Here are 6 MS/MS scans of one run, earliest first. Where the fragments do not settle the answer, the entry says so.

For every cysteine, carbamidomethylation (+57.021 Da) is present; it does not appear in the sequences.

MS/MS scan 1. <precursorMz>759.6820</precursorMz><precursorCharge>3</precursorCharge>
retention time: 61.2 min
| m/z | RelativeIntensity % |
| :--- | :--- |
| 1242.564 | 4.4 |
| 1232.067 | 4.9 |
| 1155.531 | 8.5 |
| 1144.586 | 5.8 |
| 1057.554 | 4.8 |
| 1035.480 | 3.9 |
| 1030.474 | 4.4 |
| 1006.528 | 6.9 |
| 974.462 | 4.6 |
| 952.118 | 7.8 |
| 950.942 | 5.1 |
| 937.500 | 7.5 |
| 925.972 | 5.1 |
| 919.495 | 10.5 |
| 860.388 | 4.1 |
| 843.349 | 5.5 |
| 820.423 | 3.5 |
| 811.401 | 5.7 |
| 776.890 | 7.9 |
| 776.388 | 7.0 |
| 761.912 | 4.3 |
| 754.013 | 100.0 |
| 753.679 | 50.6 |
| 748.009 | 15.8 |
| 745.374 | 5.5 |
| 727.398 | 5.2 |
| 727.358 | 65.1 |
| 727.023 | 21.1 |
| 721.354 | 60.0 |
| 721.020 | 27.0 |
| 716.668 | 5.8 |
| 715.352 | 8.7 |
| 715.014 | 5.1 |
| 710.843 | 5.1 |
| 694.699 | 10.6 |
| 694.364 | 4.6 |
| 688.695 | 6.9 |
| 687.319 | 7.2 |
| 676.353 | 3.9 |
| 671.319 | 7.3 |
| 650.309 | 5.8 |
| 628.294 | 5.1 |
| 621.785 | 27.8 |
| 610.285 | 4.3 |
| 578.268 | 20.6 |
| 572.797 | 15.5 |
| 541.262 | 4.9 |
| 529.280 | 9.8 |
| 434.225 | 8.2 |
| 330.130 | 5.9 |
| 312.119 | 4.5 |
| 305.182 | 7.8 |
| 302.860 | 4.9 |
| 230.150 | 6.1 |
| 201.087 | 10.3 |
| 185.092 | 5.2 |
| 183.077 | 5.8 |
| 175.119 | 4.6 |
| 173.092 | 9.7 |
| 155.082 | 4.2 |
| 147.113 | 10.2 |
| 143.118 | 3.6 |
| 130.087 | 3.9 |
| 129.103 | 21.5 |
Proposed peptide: EAETKS(+79.97)PLVSPSKS(+79.97)LEEGTK 80% / EAET(+79.97)KSPLVSPSKS(+79.97)LEEGTK 15%
The site of the modification is ambiguous.
Organism: Homo sapiens
Annotated peaks (top candidate): 129.103 = y1-H2O, 130.087 = y1-NH3, 147.113 = y1, 173.092 = a2, 183.077 = b2-H2O, 185.092 = SP internal, 201.087 = b2, 230.150 = y2-H2O, 305.182 = y3, 312.119 = b3-H2O, 330.130 = b3, 434.225 = y4, 529.280 = y10-H3PO4^2, 541.262 = b5-H2O, 572.797 = y11-H3PO4^2, 578.268 = y10^2, 610.285 = b11^2, 621.785 = y11^2, 628.294 = b6-H3PO4, 671.319 = y12^2, 676.353 = y6, 716.668 = y19^3, 727.023 = prec-H3PO4^3, 727.398 = y14-H3PO4^2, 745.374 = y7-H3PO4, 753.679 = prec-H2O^3, 754.013 = prec-NH3^3, 776.388 = y14^2, 776.890 = y14^2+i, 843.349 = y7, 937.500 = b9-H3PO4, 974.462 = y17^2, 1030.474 = y18-NH3^2, 1035.480 = b9, 1057.554 = y10-H3PO4, 1144.586 = y11-H3PO4, 1155.531 = y10, 1242.564 = y11

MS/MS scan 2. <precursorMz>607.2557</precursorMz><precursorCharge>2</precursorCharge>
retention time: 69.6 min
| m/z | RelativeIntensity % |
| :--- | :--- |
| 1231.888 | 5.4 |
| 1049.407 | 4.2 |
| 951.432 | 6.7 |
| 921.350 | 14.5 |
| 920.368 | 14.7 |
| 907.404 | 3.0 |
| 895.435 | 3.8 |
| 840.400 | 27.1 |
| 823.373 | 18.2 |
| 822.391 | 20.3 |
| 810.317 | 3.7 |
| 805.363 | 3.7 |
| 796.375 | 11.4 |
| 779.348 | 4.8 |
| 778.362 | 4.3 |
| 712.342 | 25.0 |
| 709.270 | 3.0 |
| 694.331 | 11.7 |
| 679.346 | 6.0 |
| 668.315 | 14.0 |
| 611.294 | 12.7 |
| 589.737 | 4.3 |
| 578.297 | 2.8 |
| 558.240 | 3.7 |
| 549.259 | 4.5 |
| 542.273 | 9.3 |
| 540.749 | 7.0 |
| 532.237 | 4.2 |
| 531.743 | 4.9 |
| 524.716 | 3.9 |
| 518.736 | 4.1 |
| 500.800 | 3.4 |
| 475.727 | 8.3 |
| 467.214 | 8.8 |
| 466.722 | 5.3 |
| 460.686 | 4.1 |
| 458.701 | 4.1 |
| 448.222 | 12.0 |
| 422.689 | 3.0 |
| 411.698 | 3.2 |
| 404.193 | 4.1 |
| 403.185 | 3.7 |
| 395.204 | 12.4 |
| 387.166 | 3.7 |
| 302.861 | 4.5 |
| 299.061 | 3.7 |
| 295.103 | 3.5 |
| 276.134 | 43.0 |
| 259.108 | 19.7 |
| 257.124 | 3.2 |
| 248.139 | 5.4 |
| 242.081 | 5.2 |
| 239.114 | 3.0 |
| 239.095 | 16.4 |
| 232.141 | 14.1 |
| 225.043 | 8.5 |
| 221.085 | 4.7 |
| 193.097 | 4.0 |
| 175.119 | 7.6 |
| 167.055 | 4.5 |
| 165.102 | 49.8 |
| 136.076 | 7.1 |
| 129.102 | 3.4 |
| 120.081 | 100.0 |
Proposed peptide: FQQTS(+79.97)FYGR 99%
Calculated mass: 1212.4965 Da
Error: +0.3 ppm
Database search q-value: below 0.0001
Organism: Homo sapiens
Residues whose order the peaks leave open: F1-Q2
Annotated peaks: 120.081 = imm(F), 136.076 = imm(Y), 175.119 = y1, 232.141 = y2, 248.139 = a2, 257.124 = QQ internal, 259.108 = b2-NH3, 276.134 = b2, 387.166 = b3-NH3, 395.204 = y3, 404.193 = b3, 460.686 = y7-H2O^2, 524.716 = y8-H2O^2, 542.273 = y4, 611.294 = y5-H3PO4, 709.270 = y5, 712.342 = y6-H3PO4, 810.317 = y6, 840.400 = y7-H3PO4, 920.368 = y7-H2O, 921.350 = y7-NH3, 1049.407 = y8-NH3

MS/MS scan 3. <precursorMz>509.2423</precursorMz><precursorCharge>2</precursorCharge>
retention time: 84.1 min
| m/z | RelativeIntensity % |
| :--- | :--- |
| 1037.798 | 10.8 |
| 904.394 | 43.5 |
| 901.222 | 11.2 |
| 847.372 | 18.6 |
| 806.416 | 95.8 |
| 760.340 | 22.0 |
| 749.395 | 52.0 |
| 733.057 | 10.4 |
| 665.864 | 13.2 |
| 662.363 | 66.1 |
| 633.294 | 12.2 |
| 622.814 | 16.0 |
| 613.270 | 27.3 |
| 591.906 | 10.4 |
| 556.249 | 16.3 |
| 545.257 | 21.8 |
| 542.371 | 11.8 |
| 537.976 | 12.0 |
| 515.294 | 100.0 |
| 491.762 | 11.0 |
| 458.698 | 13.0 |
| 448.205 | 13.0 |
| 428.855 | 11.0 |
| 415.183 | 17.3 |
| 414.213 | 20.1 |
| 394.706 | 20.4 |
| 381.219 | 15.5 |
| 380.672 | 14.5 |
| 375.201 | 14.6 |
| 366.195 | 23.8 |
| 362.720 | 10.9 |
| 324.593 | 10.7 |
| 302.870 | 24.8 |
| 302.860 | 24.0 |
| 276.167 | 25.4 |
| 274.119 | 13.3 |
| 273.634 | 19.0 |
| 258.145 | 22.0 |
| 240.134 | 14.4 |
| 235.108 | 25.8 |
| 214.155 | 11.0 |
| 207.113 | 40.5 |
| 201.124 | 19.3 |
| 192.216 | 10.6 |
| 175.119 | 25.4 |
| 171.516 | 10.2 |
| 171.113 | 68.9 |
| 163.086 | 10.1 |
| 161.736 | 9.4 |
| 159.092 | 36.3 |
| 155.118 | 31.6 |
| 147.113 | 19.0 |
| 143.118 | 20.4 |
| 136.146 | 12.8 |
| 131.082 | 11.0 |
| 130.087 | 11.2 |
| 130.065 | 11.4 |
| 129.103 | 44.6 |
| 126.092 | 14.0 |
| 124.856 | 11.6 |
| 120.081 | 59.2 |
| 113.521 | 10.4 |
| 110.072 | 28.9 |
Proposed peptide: LGSFGS(+79.97)ITR 99%
Calculated mass: 1016.4692 Da
Error: +0.8 ppm
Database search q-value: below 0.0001
Organism: Homo sapiens
Residues whose order the peaks leave open: S6-I7
Annotated peaks: 120.081 = imm(F), 143.118 = a2, 171.113 = b2, 175.119 = y1, 207.113 = SF-CO internal, 235.108 = SF internal, 240.134 = b3-H2O, 258.145 = b3, 276.167 = y2, 375.201 = y7-H3PO4^2, 380.672 = y6^2, 415.183 = y7-H2O^2, 515.294 = y5-H3PO4, 556.249 = y4, 613.270 = y5, 662.363 = y6-H3PO4, 749.395 = y7-H3PO4, 760.340 = y6, 806.416 = y8-H3PO4, 847.372 = y7, 904.394 = y8

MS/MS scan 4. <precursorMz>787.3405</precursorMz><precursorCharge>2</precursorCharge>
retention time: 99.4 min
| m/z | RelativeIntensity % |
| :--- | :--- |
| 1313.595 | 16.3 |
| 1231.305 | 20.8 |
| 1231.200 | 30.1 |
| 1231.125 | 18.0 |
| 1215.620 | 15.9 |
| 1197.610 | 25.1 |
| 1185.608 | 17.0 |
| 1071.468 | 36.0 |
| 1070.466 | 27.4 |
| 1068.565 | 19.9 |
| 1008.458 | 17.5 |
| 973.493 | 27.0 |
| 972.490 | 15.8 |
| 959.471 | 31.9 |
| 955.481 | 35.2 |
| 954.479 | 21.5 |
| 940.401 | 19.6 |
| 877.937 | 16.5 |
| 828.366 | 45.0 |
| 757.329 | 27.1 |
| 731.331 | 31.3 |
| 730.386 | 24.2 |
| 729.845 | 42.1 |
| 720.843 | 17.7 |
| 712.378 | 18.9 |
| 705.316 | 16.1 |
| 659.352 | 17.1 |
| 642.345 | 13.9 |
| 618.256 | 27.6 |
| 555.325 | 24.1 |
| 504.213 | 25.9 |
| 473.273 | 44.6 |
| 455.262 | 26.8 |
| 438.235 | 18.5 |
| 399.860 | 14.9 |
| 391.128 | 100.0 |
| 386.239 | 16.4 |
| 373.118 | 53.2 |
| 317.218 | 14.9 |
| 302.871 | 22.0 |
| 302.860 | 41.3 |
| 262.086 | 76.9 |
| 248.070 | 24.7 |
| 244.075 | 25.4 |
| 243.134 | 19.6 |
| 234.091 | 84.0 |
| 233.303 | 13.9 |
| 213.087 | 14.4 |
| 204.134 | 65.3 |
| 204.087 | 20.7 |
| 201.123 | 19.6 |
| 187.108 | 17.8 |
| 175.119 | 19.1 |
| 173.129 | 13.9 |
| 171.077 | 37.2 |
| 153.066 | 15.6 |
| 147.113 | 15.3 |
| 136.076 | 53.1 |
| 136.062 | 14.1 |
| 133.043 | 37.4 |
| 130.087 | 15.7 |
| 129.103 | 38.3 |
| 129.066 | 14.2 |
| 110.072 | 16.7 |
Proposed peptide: CTELNQAWSS(+79.97)LGK 90% / CTELNQAWS(+79.97)SLGK 5%
The site of the modification is ambiguous.
Calculated mass: 1572.6644 Da
Error: +1.3 ppm
Organism: Homo sapiens
Residues whose order the peaks leave open: C1-T2, W8-S10
Annotated peaks (top candidate): 129.103 = y1-H2O, 130.087 = y1-NH3, 133.043 = a1, 147.113 = y1, 187.108 = y2-NH3, 204.134 = y2, 234.091 = a2, 243.134 = EL internal, 244.075 = b2-H2O, 262.086 = b2, 317.218 = y3, 373.118 = b3-H2O, 386.239 = y4-H3PO4, 391.128 = b3, 473.273 = y5-H3PO4, 504.213 = b4, 618.256 = b5, 659.352 = y6-H3PO4, 730.386 = y7-H3PO4, 757.329 = y6, 828.366 = y7, 972.490 = y9-H3PO4, 1070.466 = y9, 1071.468 = y9+i

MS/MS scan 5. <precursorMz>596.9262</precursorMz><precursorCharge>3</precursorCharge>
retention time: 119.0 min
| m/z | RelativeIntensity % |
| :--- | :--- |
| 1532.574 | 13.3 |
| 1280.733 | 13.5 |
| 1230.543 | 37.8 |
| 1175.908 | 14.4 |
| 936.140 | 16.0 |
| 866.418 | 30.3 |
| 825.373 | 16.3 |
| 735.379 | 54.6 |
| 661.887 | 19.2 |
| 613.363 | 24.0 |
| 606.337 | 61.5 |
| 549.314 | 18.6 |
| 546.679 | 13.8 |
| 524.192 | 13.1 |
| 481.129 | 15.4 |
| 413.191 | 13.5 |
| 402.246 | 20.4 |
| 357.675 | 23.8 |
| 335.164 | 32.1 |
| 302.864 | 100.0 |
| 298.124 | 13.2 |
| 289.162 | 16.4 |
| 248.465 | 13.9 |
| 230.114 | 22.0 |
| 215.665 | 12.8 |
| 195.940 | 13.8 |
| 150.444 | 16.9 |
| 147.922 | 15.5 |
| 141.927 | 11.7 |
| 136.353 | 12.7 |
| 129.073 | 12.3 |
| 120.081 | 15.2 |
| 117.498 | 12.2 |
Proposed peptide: TQET(+79.97)PSAQMEGFLNR 70% / TQETPS(+79.97)AQMEGFLNR 25%
The site of the modification is ambiguous.
Organism: Homo sapiens
Annotated peaks (top candidate): 120.081 = imm(F), 230.114 = b2, 289.162 = y2, 402.246 = y3, 549.314 = y4, 606.337 = y5, 735.379 = y6, 825.373 = b8-H3PO4, 866.418 = y7

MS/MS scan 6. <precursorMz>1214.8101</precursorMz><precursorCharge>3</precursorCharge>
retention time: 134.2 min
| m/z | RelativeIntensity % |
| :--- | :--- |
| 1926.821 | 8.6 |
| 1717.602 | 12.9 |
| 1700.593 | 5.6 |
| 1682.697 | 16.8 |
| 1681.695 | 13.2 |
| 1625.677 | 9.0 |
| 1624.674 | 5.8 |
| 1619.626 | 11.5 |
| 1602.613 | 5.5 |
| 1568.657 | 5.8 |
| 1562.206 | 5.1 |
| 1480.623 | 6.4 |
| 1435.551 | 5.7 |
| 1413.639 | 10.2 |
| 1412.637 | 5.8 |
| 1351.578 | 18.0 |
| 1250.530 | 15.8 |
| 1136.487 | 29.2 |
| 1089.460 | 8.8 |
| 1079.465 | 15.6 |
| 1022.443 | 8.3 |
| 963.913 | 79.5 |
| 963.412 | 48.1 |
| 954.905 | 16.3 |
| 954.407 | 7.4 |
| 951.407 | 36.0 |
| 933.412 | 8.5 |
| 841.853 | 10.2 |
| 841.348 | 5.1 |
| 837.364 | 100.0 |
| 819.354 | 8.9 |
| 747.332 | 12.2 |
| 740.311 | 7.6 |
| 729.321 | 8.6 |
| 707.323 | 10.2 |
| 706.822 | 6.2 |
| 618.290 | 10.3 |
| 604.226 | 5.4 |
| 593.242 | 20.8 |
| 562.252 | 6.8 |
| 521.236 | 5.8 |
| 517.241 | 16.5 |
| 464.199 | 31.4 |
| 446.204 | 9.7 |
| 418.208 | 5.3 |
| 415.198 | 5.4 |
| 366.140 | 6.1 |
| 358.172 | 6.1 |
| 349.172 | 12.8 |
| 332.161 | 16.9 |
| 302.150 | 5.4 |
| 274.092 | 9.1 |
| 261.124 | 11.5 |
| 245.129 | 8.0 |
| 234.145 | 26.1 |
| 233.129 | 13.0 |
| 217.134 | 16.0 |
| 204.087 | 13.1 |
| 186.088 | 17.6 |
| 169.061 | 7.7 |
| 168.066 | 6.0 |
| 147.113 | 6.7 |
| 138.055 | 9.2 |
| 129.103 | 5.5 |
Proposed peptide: GQPYATEWSDDES(+79.97)GNPFGGSETNGGANPFEDDSK 50% / GQPYATEWS(+79.97)DDESGNPFGGSETNGGANPFEDDSK 45%
The site of the modification is ambiguous.
Organism: Homo sapiens
Annotated peaks (top candidate): 129.103 = y1-H2O, 147.113 = y1, 169.061 = b2-NH3, 186.088 = b2, 217.134 = PF-CO internal, 233.129 = PY-CO internal, 234.145 = y2, 245.129 = PF internal, 261.124 = PY internal, 302.150 = PFG internal, 332.161 = PYA internal, 349.172 = y3, 418.208 = a4, 446.204 = b4, 464.199 = y4, 517.241 = b5, 562.252 = PYATE internal, 593.242 = y5, 604.226 = PFEDD internal, 618.290 = b6, 729.321 = b7-H2O, 740.311 = y6, 747.332 = b7, 819.354 = y7-H2O, 837.364 = y7, 841.348 = y17^2, 841.853 = y17^2+i, 933.412 = b8, 951.407 = y8, 954.407 = y19-H2O^2, 954.905 = y19-NH3^2, 963.412 = y19^2, 963.913 = y19^2+i, 1022.443 = y9, 1079.465 = y10, 1136.487 = y11, 1250.530 = y12, 1351.578 = y13, 1480.623 = y14, 1619.626 = b15-H3PO4, 1624.674 = y16, 1625.677 = y16+i, 1681.695 = y17, 1682.697 = y17+i, 1717.602 = b15

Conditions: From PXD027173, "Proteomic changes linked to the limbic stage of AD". Derived from Homo sapiens. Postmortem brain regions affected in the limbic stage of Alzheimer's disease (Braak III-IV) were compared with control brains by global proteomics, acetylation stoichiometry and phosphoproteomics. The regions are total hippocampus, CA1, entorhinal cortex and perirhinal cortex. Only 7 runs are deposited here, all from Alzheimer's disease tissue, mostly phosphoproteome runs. Cleavage enzyme: trypsin. The instrument was Q Exactive HF, and the fragmentation method was HCD.